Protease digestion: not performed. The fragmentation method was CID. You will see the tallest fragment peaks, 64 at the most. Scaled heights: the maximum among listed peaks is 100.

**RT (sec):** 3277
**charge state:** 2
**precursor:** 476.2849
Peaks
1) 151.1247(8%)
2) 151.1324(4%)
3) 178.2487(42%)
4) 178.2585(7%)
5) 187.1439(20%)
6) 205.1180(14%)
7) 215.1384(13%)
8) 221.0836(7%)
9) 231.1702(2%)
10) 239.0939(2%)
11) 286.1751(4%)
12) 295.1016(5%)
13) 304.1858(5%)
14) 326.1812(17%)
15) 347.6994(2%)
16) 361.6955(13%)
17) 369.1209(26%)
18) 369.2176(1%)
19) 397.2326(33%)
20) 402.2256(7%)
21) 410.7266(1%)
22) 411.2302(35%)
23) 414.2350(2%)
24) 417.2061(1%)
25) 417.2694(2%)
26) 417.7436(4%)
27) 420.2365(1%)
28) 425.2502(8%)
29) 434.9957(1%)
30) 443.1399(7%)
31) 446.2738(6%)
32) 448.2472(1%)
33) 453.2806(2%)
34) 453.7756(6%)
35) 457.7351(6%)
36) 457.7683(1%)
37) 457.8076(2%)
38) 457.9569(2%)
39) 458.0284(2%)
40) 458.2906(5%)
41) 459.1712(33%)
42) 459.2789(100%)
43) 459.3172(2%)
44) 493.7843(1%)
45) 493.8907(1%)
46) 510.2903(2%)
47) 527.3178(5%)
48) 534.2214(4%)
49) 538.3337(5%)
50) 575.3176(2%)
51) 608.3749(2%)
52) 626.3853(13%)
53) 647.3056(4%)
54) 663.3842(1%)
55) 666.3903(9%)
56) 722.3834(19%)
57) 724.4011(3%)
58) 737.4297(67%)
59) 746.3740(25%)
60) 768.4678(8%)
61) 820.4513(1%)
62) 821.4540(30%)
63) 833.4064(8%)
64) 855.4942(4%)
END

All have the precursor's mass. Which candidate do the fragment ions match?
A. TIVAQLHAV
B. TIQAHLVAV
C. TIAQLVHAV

C, namely TIAQLVHAV.

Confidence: 99%
Peak assignments: a2+ 187.1439; b2+ 215.1384; b3+ 286.1751; y3+ 326.1812; y7++ 369.2176; b4+ 414.2350; b8++ 417.7436; y4+ 425.2502; b5-NH3+ 510.2903; b5+ 527.3178; y5+ 538.3337; b6-H2O+ 608.3749; b6+ 626.3853; y6+ 666.3903; y7+ 737.4297